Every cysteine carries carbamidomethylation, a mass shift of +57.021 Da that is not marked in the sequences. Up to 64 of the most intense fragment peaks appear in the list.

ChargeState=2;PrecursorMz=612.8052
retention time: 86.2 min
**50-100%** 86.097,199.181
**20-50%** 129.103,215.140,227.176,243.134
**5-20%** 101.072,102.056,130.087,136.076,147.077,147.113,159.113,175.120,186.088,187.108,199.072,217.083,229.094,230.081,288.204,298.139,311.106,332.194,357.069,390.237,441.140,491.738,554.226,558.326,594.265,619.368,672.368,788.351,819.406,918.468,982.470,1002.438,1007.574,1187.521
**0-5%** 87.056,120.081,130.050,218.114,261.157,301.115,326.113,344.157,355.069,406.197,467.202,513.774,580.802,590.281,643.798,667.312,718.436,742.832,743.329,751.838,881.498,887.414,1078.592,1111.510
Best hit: IEYM[Oxidation]NPAGSVK - almost certain, 99%
Formula: C53H85N13O18S; Monoisotopic mass: 1223.5856 Da; Intensity explained: 51%; Backbone bonds with an ion: 7 of 10; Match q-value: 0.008; Protein match: Cysteine synthase 1 (cysl-1, Q93244); Residues: 38-48; Taxon: Caenorhabditis elegans; Order not fixed by the main ion series: P6-A7, G8-V10
Identified fragments:
| m/z | ion |
|---|---|
| 147.113 | y1 |
| 390.237 | y4 |
| 558.326 | y6 |
| 672.368 | y7 |
| 819.406 | y8 |
| 982.470 | y9 |
| 491.738 | y9++ |
| 1111.510 | y10 |
| 243.134 | b2 |
| 406.197 | b3 |
| 129.103 | y1-H2O |
| 130.087 | y1-NH3 |
| 918.468 | y9-CH4SO |
| 215.140 | a2 |
| 580.802 | precursor-CH4SO++ |
| 159.113 | int(SV-CO) |
| 187.108 | int(SV) |
| 311.106 | int(YM[Oxidation]) |
| 86.097 | imm(L/I) |
| 87.056 | imm(N) |
| 102.056 | imm(E) |
| 136.076 | imm(Y) |

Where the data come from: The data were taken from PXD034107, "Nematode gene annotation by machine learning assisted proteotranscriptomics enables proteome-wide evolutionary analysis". Sample origin: Caenorhabditis elegans. 75 µg protein per species run on 4-12% Bis-Tris gel, eight slices, in-gel trypsin digestion, C18 StageTip desalting; nanoLC C18 reversed phase, DDA HCD on Q Exactive Plus or Exploris 480, positive mode. The peptides come from proteins digested with trypsin. Fragmentation by HCD.